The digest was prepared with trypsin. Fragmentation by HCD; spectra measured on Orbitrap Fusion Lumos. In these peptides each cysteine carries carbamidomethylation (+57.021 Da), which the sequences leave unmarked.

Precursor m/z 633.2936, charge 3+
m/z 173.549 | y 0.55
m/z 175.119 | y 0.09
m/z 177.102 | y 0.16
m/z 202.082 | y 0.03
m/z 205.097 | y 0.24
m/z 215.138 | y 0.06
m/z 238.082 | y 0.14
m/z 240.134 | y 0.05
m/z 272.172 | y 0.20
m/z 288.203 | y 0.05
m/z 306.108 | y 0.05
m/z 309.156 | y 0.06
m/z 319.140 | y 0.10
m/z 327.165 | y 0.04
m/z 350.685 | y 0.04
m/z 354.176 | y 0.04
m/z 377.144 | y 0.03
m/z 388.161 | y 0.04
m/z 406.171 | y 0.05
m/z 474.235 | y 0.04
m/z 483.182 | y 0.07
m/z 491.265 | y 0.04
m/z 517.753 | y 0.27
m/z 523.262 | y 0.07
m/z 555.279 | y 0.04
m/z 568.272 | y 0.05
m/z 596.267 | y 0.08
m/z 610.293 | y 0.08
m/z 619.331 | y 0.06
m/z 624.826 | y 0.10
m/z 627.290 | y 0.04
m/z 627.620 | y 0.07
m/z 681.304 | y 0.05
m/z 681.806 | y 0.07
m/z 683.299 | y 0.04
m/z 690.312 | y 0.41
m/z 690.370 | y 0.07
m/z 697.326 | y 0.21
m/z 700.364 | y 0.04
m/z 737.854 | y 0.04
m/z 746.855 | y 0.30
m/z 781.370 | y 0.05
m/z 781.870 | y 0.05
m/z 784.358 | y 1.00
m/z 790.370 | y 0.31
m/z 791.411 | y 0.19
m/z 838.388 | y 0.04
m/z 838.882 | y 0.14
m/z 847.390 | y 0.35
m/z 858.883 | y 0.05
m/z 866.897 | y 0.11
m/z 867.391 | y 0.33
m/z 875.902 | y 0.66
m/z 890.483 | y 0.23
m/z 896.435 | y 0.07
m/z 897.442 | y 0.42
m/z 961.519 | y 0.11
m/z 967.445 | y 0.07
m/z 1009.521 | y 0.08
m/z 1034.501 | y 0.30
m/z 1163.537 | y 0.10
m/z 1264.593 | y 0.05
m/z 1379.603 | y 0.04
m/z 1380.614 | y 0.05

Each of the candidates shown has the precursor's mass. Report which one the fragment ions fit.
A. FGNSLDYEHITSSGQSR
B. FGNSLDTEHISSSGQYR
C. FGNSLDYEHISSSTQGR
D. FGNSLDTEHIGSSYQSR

Choice B (FGNSLDTEHISSSGQYR).

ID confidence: 0.99
Fragment assignments:
784.358 y_7
875.902 y_16^2
897.442 y_8
690.312 y_12^2
847.390 y_15^2
867.391 y_16-17^2
790.370 y_14^2
1034.501 y_9
746.855 y_13^2
517.753 y_9^2
205.097 b_2
697.326 y_6
177.102 a_2
838.882 y_15-17^2
866.897 y_16-18^2
1163.537 y_10
319.140 b_3
175.119 y_1
610.293 y_5
483.182 int DTEH
523.262 y_4
627.620 p-17^3
681.806 y_12-18^2 isotope
406.171 b_4
781.870 y_14-18^2 isotope
1264.593 y_11
781.370 y_14-18^2
681.304 y_12-18^2
737.854 y_13-18^2
838.388 y_15-18^2
388.161 b_4-18
627.290 p-18^3
202.082 int NS